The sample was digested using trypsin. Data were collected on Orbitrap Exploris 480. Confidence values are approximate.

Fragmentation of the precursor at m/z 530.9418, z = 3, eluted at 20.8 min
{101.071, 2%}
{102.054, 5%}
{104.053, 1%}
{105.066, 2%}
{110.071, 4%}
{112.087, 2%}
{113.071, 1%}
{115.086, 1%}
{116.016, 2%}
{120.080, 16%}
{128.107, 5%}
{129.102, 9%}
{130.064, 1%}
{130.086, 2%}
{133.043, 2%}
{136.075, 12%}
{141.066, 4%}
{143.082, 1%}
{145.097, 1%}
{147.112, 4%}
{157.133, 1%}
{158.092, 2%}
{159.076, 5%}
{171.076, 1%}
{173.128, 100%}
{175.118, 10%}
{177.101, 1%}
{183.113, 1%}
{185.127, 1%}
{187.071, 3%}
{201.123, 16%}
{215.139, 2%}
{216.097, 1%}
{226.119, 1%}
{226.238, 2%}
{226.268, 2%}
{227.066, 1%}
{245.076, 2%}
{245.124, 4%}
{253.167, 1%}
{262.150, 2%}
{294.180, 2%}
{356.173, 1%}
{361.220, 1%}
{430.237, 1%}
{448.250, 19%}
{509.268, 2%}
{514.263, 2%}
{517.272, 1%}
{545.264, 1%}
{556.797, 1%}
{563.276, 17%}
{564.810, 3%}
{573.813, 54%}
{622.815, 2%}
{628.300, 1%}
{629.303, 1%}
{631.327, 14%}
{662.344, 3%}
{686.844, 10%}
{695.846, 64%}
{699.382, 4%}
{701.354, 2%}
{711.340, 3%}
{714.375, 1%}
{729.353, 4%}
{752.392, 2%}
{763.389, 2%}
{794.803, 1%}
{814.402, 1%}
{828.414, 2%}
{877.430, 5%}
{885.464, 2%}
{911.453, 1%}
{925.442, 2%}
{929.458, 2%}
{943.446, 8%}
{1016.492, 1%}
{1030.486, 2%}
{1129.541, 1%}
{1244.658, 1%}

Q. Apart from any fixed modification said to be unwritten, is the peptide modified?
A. No, nothing to report.

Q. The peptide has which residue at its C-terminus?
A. R = arginine.

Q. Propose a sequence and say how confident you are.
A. SIEDLRNTVDSVSR
Confidence: very strong, 99%

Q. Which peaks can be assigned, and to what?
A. y1 +R (175.118), y2 +S (262.150), y3 +V (361.220), y4 +S (448.250), y5 +D (563.276), y6 +V (662.344), y7 +T (763.389), y8 +N (877.430), y9^2 +R (517.272), y10^2 +L (573.813), y11^2 +D (631.327), y12^2 +E (695.846), y13^2 +I (752.392), b2 +SI (201.123), b6 (714.375), b7 +N (828.414), b8 +T (929.458), y1-17 (158.092), y2-17 (245.124), y4-18 (430.237), y5-18 (545.264), y10-18^2 (564.810), y11-17^2 (622.815), y12-18^2 (686.844), b2-18 (183.113), b8-18 (911.453), a2 (173.128), internal NT (216.097), internal ED-18 (227.066), internal ED (245.076), internal EDLR (514.263), imm E (102.054), imm R-17 (112.087)

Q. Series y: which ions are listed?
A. y1, y2, y3, y4, y5, y6, y7, y8, y9, y10, y11, y12 and y13.